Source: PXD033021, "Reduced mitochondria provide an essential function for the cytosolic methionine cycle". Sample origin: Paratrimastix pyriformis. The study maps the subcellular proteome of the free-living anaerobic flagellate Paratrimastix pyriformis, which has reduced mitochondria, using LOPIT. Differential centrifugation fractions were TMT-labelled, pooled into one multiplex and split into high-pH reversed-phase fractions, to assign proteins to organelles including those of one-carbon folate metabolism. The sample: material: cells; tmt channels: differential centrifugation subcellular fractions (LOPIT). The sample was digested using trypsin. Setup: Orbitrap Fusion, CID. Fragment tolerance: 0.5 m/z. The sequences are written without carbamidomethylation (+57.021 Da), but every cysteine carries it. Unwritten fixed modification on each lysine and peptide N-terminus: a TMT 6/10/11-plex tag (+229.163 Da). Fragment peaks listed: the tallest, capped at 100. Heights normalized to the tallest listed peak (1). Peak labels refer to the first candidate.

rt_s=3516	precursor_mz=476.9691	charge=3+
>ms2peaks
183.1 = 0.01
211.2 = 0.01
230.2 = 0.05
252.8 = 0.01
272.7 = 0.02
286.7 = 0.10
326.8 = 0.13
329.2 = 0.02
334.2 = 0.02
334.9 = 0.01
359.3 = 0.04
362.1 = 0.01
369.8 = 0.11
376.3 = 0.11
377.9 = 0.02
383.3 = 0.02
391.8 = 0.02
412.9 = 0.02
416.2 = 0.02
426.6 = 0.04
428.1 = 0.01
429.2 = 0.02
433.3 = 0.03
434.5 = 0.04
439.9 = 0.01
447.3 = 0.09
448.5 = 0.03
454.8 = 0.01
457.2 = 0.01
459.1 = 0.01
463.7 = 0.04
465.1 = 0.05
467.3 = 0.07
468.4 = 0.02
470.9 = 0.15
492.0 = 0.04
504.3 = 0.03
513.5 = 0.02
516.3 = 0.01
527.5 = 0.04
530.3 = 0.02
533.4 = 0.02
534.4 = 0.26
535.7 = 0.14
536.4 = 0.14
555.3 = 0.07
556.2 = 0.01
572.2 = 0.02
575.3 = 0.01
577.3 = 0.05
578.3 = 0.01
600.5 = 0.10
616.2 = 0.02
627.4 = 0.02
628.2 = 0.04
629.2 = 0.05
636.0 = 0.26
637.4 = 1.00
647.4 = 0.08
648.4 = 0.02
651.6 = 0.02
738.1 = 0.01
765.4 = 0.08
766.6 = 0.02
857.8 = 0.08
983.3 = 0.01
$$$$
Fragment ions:
- y1 +K, 376.3
- y2 +A, 447.3
- y3 +S, 534.4
- y4 +L, 647.4
- y8(2+), 535.7
- b2 +EG, 416.2
- b3(2+) +R, 286.7
- b5(2+) +PL, 391.8
- b7(2+) +LS, 492.0
- b3-NH3, 555.3
- b3-NH3 iso1, 556.2
- y4 iso1, 648.4
Best hit: EGRPLLSAK - near certain
Elemental formula: C58[13C]8H115N15[15N]2O17; Calculated monoisotopic mass: 1427.8866 Da; Mass error: -0.8 ppm; Explained intensity: 23%; From protein: N-acylglucosamine 2-epimerase (PAPYR_3440, A0ABQ8UMJ9); Protein positions: 394-402; Precursor neutral mass: 1427.885 Da; Order not shown by the fragments: P4-L5